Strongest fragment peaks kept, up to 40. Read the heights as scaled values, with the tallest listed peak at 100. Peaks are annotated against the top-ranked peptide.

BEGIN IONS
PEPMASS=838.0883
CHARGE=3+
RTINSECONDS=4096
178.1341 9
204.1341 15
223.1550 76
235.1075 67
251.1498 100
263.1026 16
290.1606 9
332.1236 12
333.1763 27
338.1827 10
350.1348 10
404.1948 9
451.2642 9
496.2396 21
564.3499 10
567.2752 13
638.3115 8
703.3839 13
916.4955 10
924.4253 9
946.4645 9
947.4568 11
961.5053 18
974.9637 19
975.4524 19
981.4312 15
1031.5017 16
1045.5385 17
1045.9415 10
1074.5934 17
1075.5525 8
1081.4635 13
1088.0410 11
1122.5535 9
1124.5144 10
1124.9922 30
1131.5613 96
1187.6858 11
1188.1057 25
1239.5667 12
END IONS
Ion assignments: y3+ at 333.1763; y4+ at 496.2396; y5+ at 567.2752; y6+ at 638.3115; y16++ at 924.4253; y17++ at 974.9637; y18++ at 1031.5017; y19++ at 1088.0410; y20++ at 1131.5613; y21++ at 1188.1057; b2+ at 251.1498; b3+ at 338.1827; b4+ at 451.2642; b5+ at 564.3499; y20-H2O++ at 1122.5535; a2+ at 223.1550; internal YA at 235.1075; internal YGE-H2O at 332.1236; internal YGE at 350.1348
Proposed sequence: HLSLLTTLSNRVC[Carbamidomethyl]SQ[Deamidated]YAAYGEK - low or HLSLLTTLSN[Deamidated]RVC[Carbamidomethyl]SQYAAYGEK - very low
From protein: Vitamin D-binding protein (GC, P02774)
Position in protein: 208-229
Organism: Homo sapiens

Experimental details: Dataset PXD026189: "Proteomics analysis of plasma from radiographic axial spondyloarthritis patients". Source species: Homo sapiens. Recorded for this sample: material: depleted plasma; treatment: adalimumab; clinical group: axial spondyloarthritis, responder. Digestion: trypsin. Analysis was carried out on Q Exactive HF.